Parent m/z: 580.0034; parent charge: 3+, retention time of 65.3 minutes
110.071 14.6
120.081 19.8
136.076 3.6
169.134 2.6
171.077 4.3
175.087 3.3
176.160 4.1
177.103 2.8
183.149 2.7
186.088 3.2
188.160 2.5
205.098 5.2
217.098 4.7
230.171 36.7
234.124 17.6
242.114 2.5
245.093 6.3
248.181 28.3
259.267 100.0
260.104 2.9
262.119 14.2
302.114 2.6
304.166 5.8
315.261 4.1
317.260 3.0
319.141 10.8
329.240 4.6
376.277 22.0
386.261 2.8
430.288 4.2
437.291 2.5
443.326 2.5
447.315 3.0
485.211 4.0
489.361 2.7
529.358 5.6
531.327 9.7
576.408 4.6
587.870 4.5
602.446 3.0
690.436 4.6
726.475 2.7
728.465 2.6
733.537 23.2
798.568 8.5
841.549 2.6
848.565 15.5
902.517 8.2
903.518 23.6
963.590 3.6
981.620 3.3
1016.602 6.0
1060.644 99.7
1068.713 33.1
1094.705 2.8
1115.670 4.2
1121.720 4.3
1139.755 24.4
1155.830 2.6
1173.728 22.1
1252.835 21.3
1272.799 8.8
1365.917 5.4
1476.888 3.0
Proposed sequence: NFGFVIPDDK[+229.1629]K[+229.1629] (prob. 99%)
Formula: C76[13C]8H130N16[15N]2O21 | Calculated mass: 1736.9867 Da | Mass error: +1.0 ppm | Explained intensity: 43% | Bond coverage: 9 of 10 | Species: Bacillus subtilis
Annotation: 120.08 = immonium F, 230.17 = intact tag, 234.12 = a2, 245.09 = b2-NH3, 262.12 = b2, 302.11 = b3-NH3, 304.17 = int. GFV, 319.14 = b3, 376.28 = y1, 733.54 = y2, 848.57 = y3, 963.59 = y4, 1060.64 = y5, 1173.73 = y6, 1272.80 = y7, 1476.89 = y9

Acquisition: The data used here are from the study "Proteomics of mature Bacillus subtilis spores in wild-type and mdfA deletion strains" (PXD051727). Sample origin: Bacillus subtilis PY79. Conditions of this sample: strain: PY79; material: mature spores; extract: high pH reversed-phase peptide fraction; fraction: 7. Protein digestion was performed with trypsin. Instrument = Orbitrap Fusion.